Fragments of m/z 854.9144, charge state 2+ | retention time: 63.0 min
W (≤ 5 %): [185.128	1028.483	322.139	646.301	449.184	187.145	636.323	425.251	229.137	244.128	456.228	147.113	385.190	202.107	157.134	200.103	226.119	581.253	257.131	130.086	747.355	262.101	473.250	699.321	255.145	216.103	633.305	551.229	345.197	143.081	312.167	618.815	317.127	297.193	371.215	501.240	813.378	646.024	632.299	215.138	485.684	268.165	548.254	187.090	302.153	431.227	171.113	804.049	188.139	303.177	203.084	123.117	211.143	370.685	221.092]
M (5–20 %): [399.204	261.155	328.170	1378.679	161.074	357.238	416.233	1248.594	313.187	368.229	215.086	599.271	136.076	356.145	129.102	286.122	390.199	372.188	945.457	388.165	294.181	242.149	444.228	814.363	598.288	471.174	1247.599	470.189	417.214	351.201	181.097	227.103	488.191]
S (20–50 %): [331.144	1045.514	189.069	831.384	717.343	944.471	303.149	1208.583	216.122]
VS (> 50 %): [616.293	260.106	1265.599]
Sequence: GMAALGYTLNTPEENK
Certainty: firm, 99%
Runners-up: none
Molecular formula: C73H117N19O26S
Calculated mass: 1707.8138 Da
Matched intensity: 73%
Backbone bonds with an ion: 13 of 15
Protein: ATP-dependent zinc metalloprotease FtsH (ftsH, P71408)
Residues: 460-475
Observed mass: 1707.814 Da
Residues whose order the peaks leave open: G1-M2, P12-E13
Ion assignments: 129.10: y1-18, 130.09: y1-17, 136.08: immonium Y, 143.08: AA internal, 147.11: y1, 157.13: AL-28 internal, 161.07: a2, 171.11: LG internal, 185.13: AL internal, 187.15: TL-28 internal, 189.07: b2, 203.08: MA internal, 215.14: TL internal, 221.09: GY internal, 227.10: PE internal, 242.15: ALG internal, 244.13: y2-17, 260.11: b3, 261.16: y2, 303.15: a4, 313.19: AALG internal, 322.14: GYT internal, 331.14: b4, 356.15: PEE internal, 372.19: y3-18, 390.20: y3, 416.23: a5, 444.23: b5, 470.19: PEEN internal, 598.29: y5-18, 599.27: y5-17, 616.29: y5, 633.31: y11^2, 646.30: b7-18, 717.34: y6, 747.36: b8-18, 813.38: y7-18, 814.36: y7-17, 831.38: y7, 944.47: y8, 1028.48: y9-17, 1045.51: y9, 1208.58: y10, 1247.60: y11-18, 1265.60: y11, 1378.68: y12

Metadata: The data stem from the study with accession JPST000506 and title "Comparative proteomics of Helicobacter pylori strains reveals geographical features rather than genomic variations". Recorded for this sample: organism: Helicobacter pylori. The enzyme used for digestion was trypsin.